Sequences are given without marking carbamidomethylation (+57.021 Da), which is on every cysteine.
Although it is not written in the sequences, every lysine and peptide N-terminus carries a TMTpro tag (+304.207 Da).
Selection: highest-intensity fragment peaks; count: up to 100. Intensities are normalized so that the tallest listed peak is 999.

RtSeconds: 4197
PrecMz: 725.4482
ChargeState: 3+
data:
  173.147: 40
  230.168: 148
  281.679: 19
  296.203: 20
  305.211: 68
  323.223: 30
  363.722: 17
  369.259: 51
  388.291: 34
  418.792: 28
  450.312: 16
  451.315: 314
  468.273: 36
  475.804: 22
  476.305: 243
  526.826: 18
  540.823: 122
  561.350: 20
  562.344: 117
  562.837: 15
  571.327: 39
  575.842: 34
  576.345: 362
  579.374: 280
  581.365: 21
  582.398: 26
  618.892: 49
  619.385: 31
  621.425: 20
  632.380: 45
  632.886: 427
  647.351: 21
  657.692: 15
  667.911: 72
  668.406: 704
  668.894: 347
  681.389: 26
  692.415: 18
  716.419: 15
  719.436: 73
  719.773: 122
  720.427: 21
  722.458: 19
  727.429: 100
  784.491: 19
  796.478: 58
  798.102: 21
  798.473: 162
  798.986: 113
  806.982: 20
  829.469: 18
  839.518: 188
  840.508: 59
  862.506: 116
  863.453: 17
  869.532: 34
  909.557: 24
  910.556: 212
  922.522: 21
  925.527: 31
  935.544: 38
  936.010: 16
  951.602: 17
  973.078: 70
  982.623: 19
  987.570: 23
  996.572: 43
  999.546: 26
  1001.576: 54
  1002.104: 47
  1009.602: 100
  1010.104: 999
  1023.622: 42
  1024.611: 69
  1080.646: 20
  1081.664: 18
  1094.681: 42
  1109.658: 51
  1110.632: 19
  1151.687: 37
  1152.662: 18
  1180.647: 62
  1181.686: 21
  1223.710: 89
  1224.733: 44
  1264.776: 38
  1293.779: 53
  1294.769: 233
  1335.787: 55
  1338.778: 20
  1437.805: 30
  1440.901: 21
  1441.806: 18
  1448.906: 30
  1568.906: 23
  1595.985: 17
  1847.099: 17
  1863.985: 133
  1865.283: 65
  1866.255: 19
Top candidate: KVDEAIALFQK - 99%
Error: -3.0 ppm | Share of listed intensity explained: 50% | Bond coverage: 10 of 10 | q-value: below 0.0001
Explained peaks:
m/z 451.32: y1
m/z 579.37: y2
m/z 363.72: y3^2
m/z 839.52: y4
m/z 910.56: y5
m/z 1023.62: y6
m/z 1094.68: y7
m/z 1223.71: y8
m/z 1338.78: y9
m/z 1437.81: y10
m/z 369.26: b1^2
m/z 418.79: b2^2
m/z 951.60: b3
m/z 476.31: b3^2
m/z 1080.65: b4
m/z 540.82: b4^2
m/z 1151.69: b5
m/z 576.35: b5^2
m/z 1264.78: b6
m/z 632.89: b6^2
m/z 1335.79: b7
m/z 668.41: b7^2
m/z 1448.91: b8
m/z 1595.99: b9
m/z 798.47: b9^2
m/z 862.51: b10^2
m/z 562.34: y2-NH3
m/z 281.68: y2-NH3^2
m/z 716.42: b8-NH3^2
m/z 719.44: parent-H2O^3
m/z 719.77: parent-NH3^3
m/z 305.21: cleaved tag

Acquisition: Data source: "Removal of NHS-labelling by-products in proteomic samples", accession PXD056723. The study covers Homo sapiens and Bos taurus. Sample conditions: strain: Expi293; material: cell line tryptic peptides; treatment: Tris quench. Proteins were subjected to digestion with trypsin. Instrument and fragmentation method: Orbitrap Ascend, HCD.